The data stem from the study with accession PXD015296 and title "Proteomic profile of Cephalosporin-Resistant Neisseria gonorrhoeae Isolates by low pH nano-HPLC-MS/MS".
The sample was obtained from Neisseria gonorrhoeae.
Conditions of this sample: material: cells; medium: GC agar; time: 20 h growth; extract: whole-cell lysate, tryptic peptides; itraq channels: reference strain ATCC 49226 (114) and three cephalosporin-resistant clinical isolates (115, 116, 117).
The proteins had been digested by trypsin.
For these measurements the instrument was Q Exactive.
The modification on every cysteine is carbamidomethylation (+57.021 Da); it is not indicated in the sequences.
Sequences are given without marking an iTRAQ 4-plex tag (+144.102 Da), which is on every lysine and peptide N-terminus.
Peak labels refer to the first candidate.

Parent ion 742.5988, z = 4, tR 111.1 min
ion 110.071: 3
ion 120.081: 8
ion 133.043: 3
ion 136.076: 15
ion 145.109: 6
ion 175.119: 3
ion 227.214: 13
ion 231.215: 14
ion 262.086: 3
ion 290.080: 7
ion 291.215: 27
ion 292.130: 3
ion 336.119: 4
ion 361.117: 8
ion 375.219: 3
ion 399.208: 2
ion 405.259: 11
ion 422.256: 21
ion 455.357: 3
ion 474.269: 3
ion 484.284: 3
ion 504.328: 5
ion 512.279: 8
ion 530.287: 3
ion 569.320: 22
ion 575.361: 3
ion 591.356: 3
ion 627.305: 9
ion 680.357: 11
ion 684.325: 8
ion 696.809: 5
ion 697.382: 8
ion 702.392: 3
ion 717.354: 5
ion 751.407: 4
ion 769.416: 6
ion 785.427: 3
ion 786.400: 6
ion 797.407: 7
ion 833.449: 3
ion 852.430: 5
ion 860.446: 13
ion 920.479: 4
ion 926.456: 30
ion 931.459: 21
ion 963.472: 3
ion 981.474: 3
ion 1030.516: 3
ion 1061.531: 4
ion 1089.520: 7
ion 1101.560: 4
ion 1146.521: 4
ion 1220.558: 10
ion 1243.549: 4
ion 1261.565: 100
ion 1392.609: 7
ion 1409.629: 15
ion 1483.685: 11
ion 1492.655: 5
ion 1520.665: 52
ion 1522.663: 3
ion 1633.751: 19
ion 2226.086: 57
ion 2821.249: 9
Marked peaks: 110.071: immonium H, 120.081: immonium F, 133.043: immonium C(cam), 136.076: immonium Y, 145.109: cleaved tag, 262.086: internal-CE-CO, 290.080: internal-CE, 291.215: y1, 292.130: internal-YQ, 336.119: internal-YGD, 361.117: internal-CEA, 375.219: b2, 399.208: b6++, 422.256: y2, 484.284: a3, 512.279: b3, 569.320: y3, 627.305: b4, 680.357: y4-NH3, 684.325: b5, 696.809: b11++, 697.382: y4, 769.416: a6, 797.407: b6, 860.446: y5, 926.456: b7, 1089.520: b8, 1220.558: y8, 1243.549: b10-H2O, 1261.565: b10, 1392.609: b11, 1483.685: precursor++, 1520.665: b12, 1633.751: b13
Suggested sequence: MVHN[Deamidated]GIEYGDMQLICEAYQFMK selected as M+1 (90%)
Mods: deamidation on N4
Chemical formula: C125[13C]6H200N30[15N]2O38S4
Cleavages seen: 17 of 21
Neutral mass: 2966.366 Da (M+1 peak)